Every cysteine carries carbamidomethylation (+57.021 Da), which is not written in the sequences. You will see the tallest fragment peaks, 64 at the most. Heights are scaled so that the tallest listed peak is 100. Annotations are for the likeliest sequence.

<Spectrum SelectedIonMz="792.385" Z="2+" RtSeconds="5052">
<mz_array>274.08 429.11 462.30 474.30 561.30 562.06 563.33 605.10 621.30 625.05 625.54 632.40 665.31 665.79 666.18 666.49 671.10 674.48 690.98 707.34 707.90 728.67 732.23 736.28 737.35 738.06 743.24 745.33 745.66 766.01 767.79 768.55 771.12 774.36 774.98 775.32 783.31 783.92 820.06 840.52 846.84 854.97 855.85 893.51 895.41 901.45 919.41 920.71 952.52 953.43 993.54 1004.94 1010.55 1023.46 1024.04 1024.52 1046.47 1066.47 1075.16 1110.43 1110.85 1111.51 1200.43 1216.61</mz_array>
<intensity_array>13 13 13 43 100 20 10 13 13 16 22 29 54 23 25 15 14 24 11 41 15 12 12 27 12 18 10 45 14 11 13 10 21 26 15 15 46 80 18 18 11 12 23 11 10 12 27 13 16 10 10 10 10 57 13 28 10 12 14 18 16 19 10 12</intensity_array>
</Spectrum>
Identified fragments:
- y4, 474.30
- y5, 561.30
- y6, 632.40
- y7, 745.33
- y13 2+, 728.67
- b5, 462.30
- b9, 952.52
- b10, 1023.46
- b11, 1110.43
- p-H2O 2+, 783.31
- b9 iso1, 953.43
Best candidate: GAAVYYDVLASPDSR - 0.99
Modifications: none | Elemental formula: C70H106N18O24 | Monoisotopic mass: 1582.7627 Da | Matched intensity: 29% | Observed mass: 1582.755 Da

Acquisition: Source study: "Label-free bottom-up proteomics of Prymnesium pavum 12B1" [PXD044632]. Taxon: Prymnesium parvum. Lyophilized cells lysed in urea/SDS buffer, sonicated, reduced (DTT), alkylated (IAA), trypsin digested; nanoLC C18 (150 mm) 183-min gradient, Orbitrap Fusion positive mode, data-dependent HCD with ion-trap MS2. The sample: strain: 12B1; material: lyophilized cell pellet; extract: tryptic peptides (urea/SDS lysate). Digestion was done with trypsin. Mass spectrometer: Orbitrap Fusion. Fragmentation method: CID. Low-resolution MS/MS; allow 0.5 m/z on fragment masses.